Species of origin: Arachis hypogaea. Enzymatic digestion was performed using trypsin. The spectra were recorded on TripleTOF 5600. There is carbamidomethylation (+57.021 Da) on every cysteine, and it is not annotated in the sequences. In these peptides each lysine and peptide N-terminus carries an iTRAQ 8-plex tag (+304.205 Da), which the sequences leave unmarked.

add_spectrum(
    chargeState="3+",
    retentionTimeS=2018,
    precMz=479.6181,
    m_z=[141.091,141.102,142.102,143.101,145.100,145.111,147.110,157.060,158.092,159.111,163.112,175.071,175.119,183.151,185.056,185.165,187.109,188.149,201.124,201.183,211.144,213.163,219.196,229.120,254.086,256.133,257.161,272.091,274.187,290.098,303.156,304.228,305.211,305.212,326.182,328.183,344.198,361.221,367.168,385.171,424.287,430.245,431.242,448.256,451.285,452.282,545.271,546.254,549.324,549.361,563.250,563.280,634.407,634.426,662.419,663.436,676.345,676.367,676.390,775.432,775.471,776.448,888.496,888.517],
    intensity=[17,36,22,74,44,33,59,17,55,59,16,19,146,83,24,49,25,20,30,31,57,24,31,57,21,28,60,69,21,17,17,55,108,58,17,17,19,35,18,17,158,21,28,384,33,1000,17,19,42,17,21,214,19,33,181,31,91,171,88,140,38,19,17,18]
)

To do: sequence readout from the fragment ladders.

Precursor neutral mass is 1435.832 Da (m/z 479.6181, charge state 3+).

The y ions, taken from the C-terminus, build up from water plus a proton (19.018):
y1 175.119: +156.101 = R
y2 274.187: +99.068 = V
y3 361.221: +87.034 = S
y4 448.256: +87.035 = S
y5 563.280: +115.024 = D
y6 676.367: +113.087 = L/I
y7 775.432: +99.065 = V
y8 888.517: +113.085 = L/I
From the final y ion to the whole peptide (MH+): 548.32 = a gap consistent with F + P, or L/I + M, after taking off the terminal +304.21

Here is the b series, read from the N-terminus and starting from a proton (1.007):
b1 452.282: +451.275 = F with the terminal +304.21
b3 662.419: +210.137 = a gap consistent with L/I + P

Joining the ladders at b 452.282 and y 888.517: 97.05 = P

Matched to FPLVLDSSVR, 1435.834 Da calc. The steps do not tell L from I, so the letters chosen there are not shown by the ladders.

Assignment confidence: near certain
Fragment ions: 157.060 internal-SS-H2O, 158.092 y1-NH3, 175.071 internal-SS, 175.119 y1, 183.151 internal-PL-CO, 187.109 internal-SV, 201.124 internal-LD-CO, 211.144 internal-PL, 229.120 internal-LD, 257.161 y2-NH3, 272.091 internal-DSS-H2O, 274.187 y2, 290.098 internal-DSS, 305.212 tag ion, 344.198 y3-NH3, 361.221 y3, 424.287 a1, 430.245 y4-H2O, 448.256 y4, 452.282 b1, 545.271 y5-H2O, 546.254 y5-NH3, 563.280 y5, 634.426 a3, 662.419 b3, 676.367 y6, 775.432 y7, 888.517 y8